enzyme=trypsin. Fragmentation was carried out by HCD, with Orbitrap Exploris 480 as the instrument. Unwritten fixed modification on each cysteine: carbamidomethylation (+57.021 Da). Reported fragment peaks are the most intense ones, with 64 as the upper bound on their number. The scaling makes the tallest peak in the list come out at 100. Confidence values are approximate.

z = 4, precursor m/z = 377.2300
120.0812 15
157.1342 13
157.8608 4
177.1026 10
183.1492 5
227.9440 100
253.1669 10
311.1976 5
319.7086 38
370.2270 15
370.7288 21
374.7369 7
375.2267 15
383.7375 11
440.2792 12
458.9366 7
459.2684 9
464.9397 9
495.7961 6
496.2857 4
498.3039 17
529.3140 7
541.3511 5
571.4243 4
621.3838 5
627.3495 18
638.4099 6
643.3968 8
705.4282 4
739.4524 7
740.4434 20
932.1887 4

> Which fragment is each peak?
541.3511 (y4), 638.4099 (y5), 319.7086 (y5(2+)), 383.7375 (y6(2+)), 440.2792 (y7(2+)), 464.9397 (y11(3+)), 498.3039 (b4), 627.3495 (b5), 621.3838 (y5-NH3), 311.1976 (y5-NH3(2+)), 375.2267 (y6-NH3(2+)), 495.7961 (y8-H2O(2+)), 496.2857 (y8-NH3(2+)), 253.1669 (b2-NH3)

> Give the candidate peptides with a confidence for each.
IRIDELQPLRPR
Match probability: 99%

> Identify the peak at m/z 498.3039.
m/z 498.3039 = b4; the first 4 residues (IRID), charge 1+.